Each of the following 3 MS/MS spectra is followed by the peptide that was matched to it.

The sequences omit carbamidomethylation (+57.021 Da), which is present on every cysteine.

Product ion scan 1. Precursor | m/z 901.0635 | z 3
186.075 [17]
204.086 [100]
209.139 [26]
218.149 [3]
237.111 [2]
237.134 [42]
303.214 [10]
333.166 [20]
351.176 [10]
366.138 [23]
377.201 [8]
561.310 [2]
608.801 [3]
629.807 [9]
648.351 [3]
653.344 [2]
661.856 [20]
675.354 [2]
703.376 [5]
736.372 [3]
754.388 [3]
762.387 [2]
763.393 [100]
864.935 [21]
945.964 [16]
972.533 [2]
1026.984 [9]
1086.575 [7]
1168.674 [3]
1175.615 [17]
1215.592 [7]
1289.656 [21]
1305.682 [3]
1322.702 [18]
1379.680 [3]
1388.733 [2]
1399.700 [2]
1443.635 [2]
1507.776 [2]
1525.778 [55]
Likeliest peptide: HVNPIN(+1378.48)GTITEK [90%]
What each peak is:
| m/z | ion |
|---|---|
| 186.075 | HexNAc-H2O oxonium |
| 204.086 | HexNAc oxonium |
| 209.139 | a2 |
| 237.134 | b2 |
| 333.166 | b3-18 |
| 351.176 | b3 |
| 366.138 | HexHexNAc oxonium |
| 377.201 | y3 |
| 561.310 | b5 |
| 648.351 | y6 |
| 661.856 | Y0^2 |
| 675.354 | b6 |
| 762.387 | y7 |
| 763.393 | Y1^2 |
| 864.935 | Y2^2 |
| 945.964 | Y3^2 |
| 972.533 | y9 |
| 1026.984 | Y4^2 |
| 1086.575 | y10 |
| 1322.702 | Y0 |
| 1525.778 | Y1 |

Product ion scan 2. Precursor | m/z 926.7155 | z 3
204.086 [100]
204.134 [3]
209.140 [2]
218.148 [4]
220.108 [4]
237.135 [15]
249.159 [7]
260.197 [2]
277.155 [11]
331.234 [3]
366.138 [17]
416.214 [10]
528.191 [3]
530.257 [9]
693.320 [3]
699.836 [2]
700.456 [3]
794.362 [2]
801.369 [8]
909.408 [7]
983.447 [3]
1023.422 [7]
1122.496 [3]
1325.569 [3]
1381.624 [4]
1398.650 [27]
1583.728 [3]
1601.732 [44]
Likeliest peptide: YLVN(+1378.48)DTYNPDGK via the M+1 peak [90%]
What each peak is:
| m/z | ion |
|---|---|
| 204.086 | HexNAc oxonium |
| 204.134 | y2 |
| 249.159 | a2 |
| 277.155 | b2 |
| 366.138 | HexHexNAc oxonium |
| 416.214 | y4 |
| 528.191 | Hex2HexNAc oxonium |
| 530.257 | y5 |
| 693.320 | y6 |
| 699.836 | Y0^2 |
| 794.362 | y7 |
| 801.369 | Y1^2 |
| 983.447 | b8 |
| 1122.496 | y10 |
| 1398.650 | Y0 |
| 1601.732 | Y1 |

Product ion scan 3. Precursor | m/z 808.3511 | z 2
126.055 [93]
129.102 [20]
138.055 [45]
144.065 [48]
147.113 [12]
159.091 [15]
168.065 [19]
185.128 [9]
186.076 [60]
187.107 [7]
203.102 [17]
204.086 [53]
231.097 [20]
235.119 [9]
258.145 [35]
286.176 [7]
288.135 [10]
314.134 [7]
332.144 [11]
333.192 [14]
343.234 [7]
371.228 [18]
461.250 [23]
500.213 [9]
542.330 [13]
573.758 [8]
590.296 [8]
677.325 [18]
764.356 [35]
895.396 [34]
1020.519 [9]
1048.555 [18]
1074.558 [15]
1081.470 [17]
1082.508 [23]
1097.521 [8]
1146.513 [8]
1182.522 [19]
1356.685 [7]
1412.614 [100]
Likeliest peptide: TETWMSSEGAWK plus O-linked sugar of composition HexNAc1 (+203.079 Da), site not determined [90%]
What each peak is:
| m/z | ion |
|---|---|
| 129.102 | y1-18 |
| 138.055 | HexNAc fragment oxonium |
| 144.065 | HexNAc fragment oxonium |
| 147.113 | y1 |
| 159.091 | immonium W |
| 168.065 | HexNAc-2H2O oxonium |
| 186.076 | HexNAc-H2O oxonium |
| 203.102 | a2 |
| 204.086 | HexNAc oxonium |
| 231.097 | b2 |
| 288.135 | internal-TW |
| 314.134 | b3-18 |
| 332.144 | b3 |
| 333.192 | y2 |
| 461.250 | y4 |
| 500.213 | b4-18 |
| 590.296 | y5 |
| 677.325 | y6 |
| 764.356 | y7 |
| 895.396 | y8 |
| 1081.470 | y9 |
| 1182.522 | y10 |
| 1412.614 | Y0 |

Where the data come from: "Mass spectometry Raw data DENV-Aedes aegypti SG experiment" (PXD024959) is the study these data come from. Species in the dataset: Aedes aegypti and Dengue virus. The study looks for Aedes aegypti salivary gland proteins that bind dengue virus particles. Sucrose-purified DENV2 virions were incubated with or without salivary gland extract, re-purified on a sucrose gradient and analysed by LC-MS/MS in three biological replicates. Candidate binders were then tested by RNAi in cells and mosquitoes. enzyme=trypsin.